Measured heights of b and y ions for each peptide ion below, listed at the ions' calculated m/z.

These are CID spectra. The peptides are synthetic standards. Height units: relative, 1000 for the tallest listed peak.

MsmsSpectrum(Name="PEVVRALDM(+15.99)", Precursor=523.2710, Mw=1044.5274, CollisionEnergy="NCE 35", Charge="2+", mz=[819.439, 720.371, 765.462, 440.748, 227.103, 880.489, 281.080, 621.302, 326.171, 948.482, 581.341, 465.201, 652.378, 425.239, 166.053, 394.164, 326.692, 383.235, 410.223], intensity=[1000, 500, 500, 490, 410, 340, 270, 250, 210, 160, 140, 110, 90, 80, 60, 40, 30, 30, 20], ann=["y(7)", "y(6)", "b(7)", "b(8)^2", "b(2)", "b(8)", "y(2)", "y(5)", "b(3)", "y(8)", "b(5)", "y(4)", "b(6)", "b(4)", "y(1)", "y(3)", "b(6)^2", "b(7)^2", "y(7)^2"])

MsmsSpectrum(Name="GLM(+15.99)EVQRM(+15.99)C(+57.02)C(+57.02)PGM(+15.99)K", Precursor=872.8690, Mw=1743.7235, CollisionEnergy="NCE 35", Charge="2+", mz=[799.816, 1297.516, 448.222, 768.284, 1298.547, 726.299, 608.253, 649.261, 830.419, 844.358, 1137.485, 787.816], intensity=[1000, 857, 714, 571, 571, 428, 286, 286, 286, 286, 286, 143], ann=["b(13)^2", "b(10)", "y(4)", "y(6)", "y(10)", "b(12)^2", "y(5)", "b(10)^2", "b(7)", "y(13)^2", "b(9)", "y(12)^2"])

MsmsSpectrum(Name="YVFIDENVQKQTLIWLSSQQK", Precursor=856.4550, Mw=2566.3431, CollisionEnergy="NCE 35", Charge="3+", mz=[1039.552, 996.035, 939.493, 876.457, 577.294, 989.541, 789.912, 490.262, 846.454, 1211.126, 690.378, 733.370, 767.361, 1691.900, 1147.097, 1083.068, 1153.113, 730.417, 1102.625, 403.230, 843.981, 980.472, 1108.531, 1578.816, 495.274, 602.340, 794.446, 901.002, 1023.037, 1202.647, 438.732, 1079.579, 275.171, 638.318, 523.292, 551.816, 682.846, 965.523, 1203.673, 1236.626, 410.207, 881.404, 1465.732, 263.139, 618.817, 666.370, 1331.732, 1364.684], intensity=[1000, 960, 850, 770, 600, 600, 570, 560, 550, 450, 410, 190, 140, 140, 130, 120, 120, 90, 90, 80, 70, 70, 70, 70, 60, 60, 60, 60, 60, 60, 50, 50, 40, 40, 30, 30, 30, 30, 30, 30, 20, 20, 20, 10, 10, 10, 10, 10], ann=["b(17)^2", "b(16)^2", "b(15)^2", "y(7)", "y(5)", "y(8)", "b(13)^2", "y(4)", "b(14)^2", "b(20)^2", "y(6)", "b(12)^2", "b(6)", "b(14)", "b(19)^2", "b(18)^2", "y(19)^2", "y(12)^2", "y(9)", "y(3)", "y(14)^2", "b(8)", "b(9)", "b(13)", "y(8)^2", "y(10)^2", "y(13)^2", "y(15)^2", "y(17)^2", "y(20)^2", "y(7)^2", "y(18)^2", "y(2)", "b(5)", "b(4)", "y(9)^2", "b(11)^2", "y(16)^2", "y(10)", "b(10)", "b(3)", "b(7)", "b(12)", "b(2)", "b(10)^2", "y(11)^2", "y(11)", "b(11)"])

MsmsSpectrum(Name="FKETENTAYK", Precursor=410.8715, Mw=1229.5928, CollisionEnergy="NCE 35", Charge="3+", mz=[405.213, 318.155, 381.213, 506.261, 596.304, 375.177, 482.261, 298.656, 310.176, 425.701, 542.269, 542.751, 635.304, 276.171, 461.219, 147.113, 241.634], intensity=[1000, 120, 100, 80, 70, 50, 50, 30, 30, 30, 30, 30, 30, 20, 20, 10, 10], ann=["b(3)", "b(5)^2", "y(3)", "b(4)", "y(5)", "b(6)^2", "y(4)", "y(5)^2", "y(2)", "b(7)^2", "y(9)^2", "b(9)^2", "b(5)", "b(2)", "b(8)^2", "y(1)", "y(4)^2"])

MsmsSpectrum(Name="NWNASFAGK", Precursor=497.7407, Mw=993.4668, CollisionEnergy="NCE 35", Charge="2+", mz=[694.352, 301.130, 580.309, 440.719, 509.272, 486.210, 422.240, 415.172, 204.134, 275.171, 791.347, 573.242, 347.680, 848.369, 880.431], intensity=[1000, 320, 190, 160, 120, 70, 50, 40, 30, 30, 30, 20, 10, 10, 10], ann=["y(7)", "b(2)", "y(6)", "y(8)^2", "y(5)", "b(4)", "y(4)", "b(3)", "y(2)", "y(3)", "b(7)", "b(5)", "y(7)^2", "b(8)", "y(8)"])

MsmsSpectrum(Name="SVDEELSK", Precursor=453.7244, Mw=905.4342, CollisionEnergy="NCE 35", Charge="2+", mz=[720.341, 187.108, 605.314, 431.177, 302.135, 234.145, 410.208, 476.271, 347.229, 673.304], intensity=[1000, 210, 50, 40, 30, 20, 20, 20, 10, 10], ann=["y(6)", "b(2)", "y(5)", "b(4)", "b(3)", "y(2)", "y(7)^2", "y(4)", "y(3)", "b(6)"])

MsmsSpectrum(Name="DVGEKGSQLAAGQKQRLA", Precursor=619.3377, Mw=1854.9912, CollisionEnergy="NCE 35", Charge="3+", mz=[664.376, 728.423, 821.455, 800.474, 801.374, 487.299, 871.511, 401.167, 557.280, 592.349, 792.944, 436.259, 528.320, 743.452, 942.548, 272.124, 359.240, 457.733, 471.778, 493.251, 529.262, 586.283, 635.865, 914.458, 215.103, 337.161, 749.386, 827.437, 985.495, 1056.532], intensity=[1000, 731, 654, 308, 308, 269, 269, 231, 192, 192, 154, 115, 115, 115, 115, 77, 77, 77, 77, 77, 77, 77, 77, 77, 38, 38, 38, 38, 38, 38], ann=["y(13)^2", "y(14)^2", "y(16)^2", "y(7)", "b(8)", "y(4)", "y(8)", "b(4)", "b(12)^2", "y(11)^2", "y(15)^2", "y(8)^2", "y(10)^2", "y(6)", "y(9)", "b(3)", "y(3)", "b(9)^2", "y(9)^2", "b(10)^2", "b(5)", "b(6)", "y(12)^2", "b(9)", "b(2)", "b(7)^2", "b(15)^2", "b(16)^2", "b(10)", "b(11)"])

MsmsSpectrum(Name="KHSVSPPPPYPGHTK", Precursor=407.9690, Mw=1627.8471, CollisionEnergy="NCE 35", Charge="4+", mz=[539.294, 464.256, 545.788, 415.730, 270.150, 367.203, 364.194, 448.735, 309.840, 497.261, 393.205, 455.238, 277.489, 318.677, 442.241, 494.921, 589.304, 400.208, 461.239, 396.545, 452.262, 212.787, 226.634, 245.138, 248.160, 331.843, 353.193, 385.219, 500.925, 702.357, 799.410, 266.161, 636.346], intensity=[1000, 940, 680, 550, 490, 310, 270, 260, 180, 170, 150, 110, 80, 60, 60, 50, 50, 40, 40, 30, 30, 20, 20, 20, 20, 20, 20, 20, 20, 20, 20, 10, 10], ann=["y(5)", "b(9)^2", "y(10)^2", "b(8)^2", "y(5)^2", "b(7)^2", "y(10)^3", "y(8)^2", "b(9)^3", "y(9)^2", "y(11)^3", "y(13)^3", "b(8)^3", "b(6)^2", "y(4)", "b(14)^3", "y(11)^2", "y(7)^2", "b(13)^3", "b(11)^3", "b(4)", "b(6)^3", "b(4)^2", "b(7)^3", "y(2)", "y(9)^3", "b(3)", "y(3)", "y(14)^3", "y(6)", "y(7)", "b(2)", "b(6)"])

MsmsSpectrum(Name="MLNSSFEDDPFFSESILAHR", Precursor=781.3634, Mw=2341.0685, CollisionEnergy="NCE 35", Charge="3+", mz=[1049.479, 905.426, 948.942, 992.458, 831.892, 652.343, 767.370, 709.857, 696.415, 1106.021, 912.490, 245.132, 359.175, 1303.679, 383.215, 446.207, 456.749, 496.299, 530.283, 533.239, 680.307, 1039.404, 312.178, 825.458, 924.377, 1059.558, 603.817, 609.383, 809.350, 413.233, 1283.525], intensity=[1000, 960, 660, 500, 470, 260, 200, 110, 90, 90, 60, 50, 50, 50, 40, 40, 40, 40, 40, 40, 40, 40, 30, 30, 30, 30, 20, 20, 20, 10, 10], ann=["y(18)^2", "y(15)^2", "y(16)^2", "y(17)^2", "y(14)^2", "y(11)^2", "y(13)^2", "y(12)^2", "y(6)", "y(19)^2", "y(8)", "b(2)", "b(3)", "y(11)", "y(3)", "b(4)", "y(8)^2", "y(4)", "y(9)^2", "b(5)", "b(6)", "b(9)", "y(2)", "y(7)", "b(8)", "y(9)", "y(10)^2", "y(5)", "b(7)", "y(7)^2", "b(11)"])

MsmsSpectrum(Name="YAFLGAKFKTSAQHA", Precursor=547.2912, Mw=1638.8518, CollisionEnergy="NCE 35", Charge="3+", mz=[703.383, 573.307, 629.849, 382.176, 235.108, 738.902, 614.289, 513.242, 564.316, 707.380, 513.792, 495.260, 509.277, 775.909, 227.114, 445.230, 889.453, 1026.577, 426.210, 742.384, 307.648, 371.696, 449.745, 623.319, 898.482, 751.414], intensity=[1000, 618, 427, 214, 202, 191, 169, 112, 90, 90, 79, 67, 56, 56, 45, 45, 45, 45, 34, 34, 22, 22, 22, 22, 22, 11], ann=["y(13)^2", "y(11)^2", "y(12)^2", "b(3)", "b(2)", "y(14)^2", "y(6)", "y(5)", "b(10)^2", "b(13)^2", "b(9)^2", "b(4)", "y(9)^2", "b(14)^2", "y(2)", "y(8)^2", "y(8)", "b(9)", "y(4)", "y(7)", "y(6)^2", "y(7)^2", "b(8)^2", "b(6)", "b(8)", "b(7)"])

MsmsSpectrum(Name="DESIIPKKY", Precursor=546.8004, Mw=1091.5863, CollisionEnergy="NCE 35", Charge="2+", mz=[535.324, 648.408, 424.766, 489.287, 848.524, 245.077, 445.193, 310.176, 332.109, 761.492, 911.520, 456.263, 182.081, 438.271, 558.277, 324.708, 381.250, 783.425], intensity=[1000, 560, 500, 310, 250, 230, 200, 190, 190, 140, 140, 110, 90, 80, 50, 20, 20, 20], ann=["y(4)", "y(5)", "y(7)^2", "y(8)^2", "y(7)", "b(2)", "b(4)", "y(2)", "b(3)", "y(6)", "b(8)", "b(8)^2", "y(1)", "y(3)", "b(5)", "y(5)^2", "y(6)^2", "b(7)"])

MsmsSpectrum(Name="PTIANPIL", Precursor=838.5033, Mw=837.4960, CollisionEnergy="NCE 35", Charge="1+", mz=[707.409, 497.272, 594.325, 456.282, 342.239, 383.229, 312.192, 527.319, 640.403], intensity=[1000, 780, 360, 160, 150, 70, 50, 50, 10], ann=["b(7)", "b(5)", "b(6)", "y(4)", "y(3)", "b(4)", "b(3)", "y(5)", "y(6)"])

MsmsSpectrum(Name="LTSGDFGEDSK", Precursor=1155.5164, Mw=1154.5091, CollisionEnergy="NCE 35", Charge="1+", mz=[682.304, 922.379, 941.385, 854.353, 535.236, 807.352, 621.288, 1009.411, 1042.432, 797.331, 474.219, 678.309, 349.172, 478.214], intensity=[1000, 860, 430, 230, 170, 140, 130, 120, 120, 90, 40, 40, 20, 20], ann=["y(6)", "b(9)", "y(9)", "y(8)", "y(5)", "b(8)", "b(6)", "b(10)", "y(10)", "y(7)", "b(5)", "b(7)", "y(3)", "y(4)"])